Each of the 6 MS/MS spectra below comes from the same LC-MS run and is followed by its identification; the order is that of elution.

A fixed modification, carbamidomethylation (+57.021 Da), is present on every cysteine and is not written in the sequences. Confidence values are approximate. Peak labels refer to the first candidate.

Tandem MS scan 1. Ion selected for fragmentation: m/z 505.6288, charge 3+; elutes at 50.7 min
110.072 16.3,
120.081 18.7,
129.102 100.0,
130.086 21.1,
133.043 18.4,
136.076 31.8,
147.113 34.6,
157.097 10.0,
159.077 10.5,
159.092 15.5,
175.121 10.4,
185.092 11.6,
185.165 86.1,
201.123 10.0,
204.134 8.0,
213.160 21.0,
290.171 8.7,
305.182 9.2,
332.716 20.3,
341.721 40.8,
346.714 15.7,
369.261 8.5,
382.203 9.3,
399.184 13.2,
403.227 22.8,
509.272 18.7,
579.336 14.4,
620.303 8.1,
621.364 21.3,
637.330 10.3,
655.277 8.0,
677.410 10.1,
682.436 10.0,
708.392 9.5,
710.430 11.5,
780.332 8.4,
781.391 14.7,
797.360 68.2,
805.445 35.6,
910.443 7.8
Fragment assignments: y1 147.113; y5 621.364; y6 708.392; y7 805.445; y7 2+ 403.227; b6 710.430; y1-H2O 129.102; y1-NH3 130.086; b5-H2O 579.336; b5-H2O 2+ 290.171; b6-H2O 2+ 346.714; a6 682.436; imm(Y) 136.076
Hits:
#1 NRKPTIPSPTYIK (fairly high)
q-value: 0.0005

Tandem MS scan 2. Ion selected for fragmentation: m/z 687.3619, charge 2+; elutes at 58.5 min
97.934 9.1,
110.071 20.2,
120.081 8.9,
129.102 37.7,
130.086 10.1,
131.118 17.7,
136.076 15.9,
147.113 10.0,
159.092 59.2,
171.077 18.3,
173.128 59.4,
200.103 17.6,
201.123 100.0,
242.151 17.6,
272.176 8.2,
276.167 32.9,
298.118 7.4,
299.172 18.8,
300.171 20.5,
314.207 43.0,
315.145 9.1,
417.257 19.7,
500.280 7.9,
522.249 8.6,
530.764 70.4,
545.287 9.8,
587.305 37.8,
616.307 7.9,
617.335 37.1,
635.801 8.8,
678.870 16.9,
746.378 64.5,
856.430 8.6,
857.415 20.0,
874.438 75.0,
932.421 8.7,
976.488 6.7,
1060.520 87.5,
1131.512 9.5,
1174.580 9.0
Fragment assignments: y1 147.113; y3 417.257; y5 617.335; y6 746.378; y7 874.438; y8 1060.520; y8 2+ 530.764; y9 2+ 587.305; b2 201.123; b3 314.207; y1-H2O 129.102; y1-NH3 130.086; y7-H2O 856.430; y7-NH3 857.415; y8-NH3 2+ 522.249; a2 173.128; internal IW-CO 272.176; internal IW 300.171; internal WQ 315.145; imm(W) 159.092
Hits:
#1 SLIWQEAENRK (high)
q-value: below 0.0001

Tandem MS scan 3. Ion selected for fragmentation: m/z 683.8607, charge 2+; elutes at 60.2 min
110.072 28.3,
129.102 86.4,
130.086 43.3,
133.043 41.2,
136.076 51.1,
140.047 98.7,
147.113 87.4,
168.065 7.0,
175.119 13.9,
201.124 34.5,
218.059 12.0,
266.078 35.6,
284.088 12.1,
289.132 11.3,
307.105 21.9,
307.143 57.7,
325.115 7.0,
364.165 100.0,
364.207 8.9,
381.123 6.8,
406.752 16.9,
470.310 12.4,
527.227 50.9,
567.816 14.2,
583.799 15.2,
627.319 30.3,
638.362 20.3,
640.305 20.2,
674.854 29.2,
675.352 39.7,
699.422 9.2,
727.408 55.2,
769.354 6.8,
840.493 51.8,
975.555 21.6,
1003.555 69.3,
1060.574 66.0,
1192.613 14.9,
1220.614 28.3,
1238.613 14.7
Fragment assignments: y1 147.113; y2 307.143; y3 364.165; y4 527.227; y6 769.354; y9 2+ 583.799; y10 2+ 627.319; b2 201.124; b4 470.310; b6 727.408; b6 2+ 364.207; b7 840.493; b8 1003.555; b9 1060.574; b10 1220.614; y1-H2O 129.102; y1-NH3 130.086; y2-H2O 289.132; a8 975.555; a10 1192.613; precursor-H2O 2+ 674.854; precursor-NH3 2+ 675.352; internal GC 218.059; internal YGC 381.123; imm(C(cam)) 133.043; imm(Y) 136.076
Hits:
#1 ISLRQELYGCK (high)
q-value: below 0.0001

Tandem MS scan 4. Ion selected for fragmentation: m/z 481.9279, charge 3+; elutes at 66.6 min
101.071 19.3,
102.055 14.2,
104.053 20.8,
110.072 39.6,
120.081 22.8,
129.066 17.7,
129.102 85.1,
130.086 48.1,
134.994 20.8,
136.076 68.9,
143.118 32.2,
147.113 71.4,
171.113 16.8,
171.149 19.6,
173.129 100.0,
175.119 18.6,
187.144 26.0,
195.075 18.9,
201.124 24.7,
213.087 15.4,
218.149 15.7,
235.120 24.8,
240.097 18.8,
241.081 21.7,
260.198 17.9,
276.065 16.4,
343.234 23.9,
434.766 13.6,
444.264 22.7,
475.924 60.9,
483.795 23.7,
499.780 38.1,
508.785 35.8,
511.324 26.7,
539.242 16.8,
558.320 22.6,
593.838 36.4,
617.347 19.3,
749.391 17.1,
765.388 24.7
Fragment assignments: y1 147.113; y2 260.198; y3 2+ 187.144; y5 617.347; y8 2+ 444.264; y9 2+ 508.785; y10 2+ 558.320; y11 2+ 593.838; y1-H2O 129.102; y1-NH3 130.086; y9-H2O 2+ 499.780; b2-H2O 240.097; b2-NH3 241.081; b5-H2O 539.242; a1 101.071; precursor-H2O 3+ 475.924; imm(E) 102.055
Hits:
#1 QEAVEAAKDELLK (high)
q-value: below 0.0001

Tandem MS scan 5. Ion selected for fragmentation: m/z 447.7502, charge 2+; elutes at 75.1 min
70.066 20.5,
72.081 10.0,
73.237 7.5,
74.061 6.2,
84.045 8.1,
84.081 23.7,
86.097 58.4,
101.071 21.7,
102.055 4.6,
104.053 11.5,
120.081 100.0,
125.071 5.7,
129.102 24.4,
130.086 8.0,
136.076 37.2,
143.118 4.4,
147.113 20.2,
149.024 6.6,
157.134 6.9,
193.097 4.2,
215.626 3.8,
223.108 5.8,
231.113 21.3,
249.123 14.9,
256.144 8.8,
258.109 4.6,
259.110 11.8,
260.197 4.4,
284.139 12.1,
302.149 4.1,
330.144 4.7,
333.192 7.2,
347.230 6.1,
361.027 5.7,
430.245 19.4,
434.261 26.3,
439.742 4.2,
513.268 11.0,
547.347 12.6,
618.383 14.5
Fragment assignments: y1 147.113; y2 260.197; y3 347.230; y4 434.261; y5 547.347; y6 618.383; y1-H2O 129.102; y1-NH3 130.086; b2-H2O 259.110; b3-H2O 330.144; a1 102.055; a2 249.123; imm(E-H2O) 84.045; imm(K-NH3) 84.081; imm(L/I) 86.097; imm(F) 120.081
Hits:
#1 EFALSSLK (high)
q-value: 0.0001

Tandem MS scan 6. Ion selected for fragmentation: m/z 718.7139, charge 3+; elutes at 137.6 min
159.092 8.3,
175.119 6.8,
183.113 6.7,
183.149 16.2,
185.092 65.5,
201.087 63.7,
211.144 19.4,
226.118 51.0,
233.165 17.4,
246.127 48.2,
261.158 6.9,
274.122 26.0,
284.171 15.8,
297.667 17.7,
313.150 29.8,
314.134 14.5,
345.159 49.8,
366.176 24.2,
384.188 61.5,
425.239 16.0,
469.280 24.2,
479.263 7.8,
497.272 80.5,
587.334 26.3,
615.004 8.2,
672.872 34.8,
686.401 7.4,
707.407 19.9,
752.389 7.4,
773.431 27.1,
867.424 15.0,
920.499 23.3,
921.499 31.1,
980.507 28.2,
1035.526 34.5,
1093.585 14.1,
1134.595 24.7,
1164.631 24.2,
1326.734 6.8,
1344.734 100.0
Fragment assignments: y2 284.171; y5 587.334; y6 686.401; y7 773.431; y8 920.499; y9 1035.526; y10 1134.595; y12 1344.734; y12 2+ 672.872; b2 185.092; b3 314.134; y12-H2O 1326.734; internal PQS 313.150; internal PQSA 384.188; internal PIVD 425.239; internal PQSAI 497.272
Hits:
#1 [Acetyl]-AAEPQSAIPIVDFSVFGVHK (high)
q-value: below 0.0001

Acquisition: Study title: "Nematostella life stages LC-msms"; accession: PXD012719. Source species: Nematostella vectensis. Cleaved with trypsin. How were the spectra acquired? On Q Exactive, using HCD.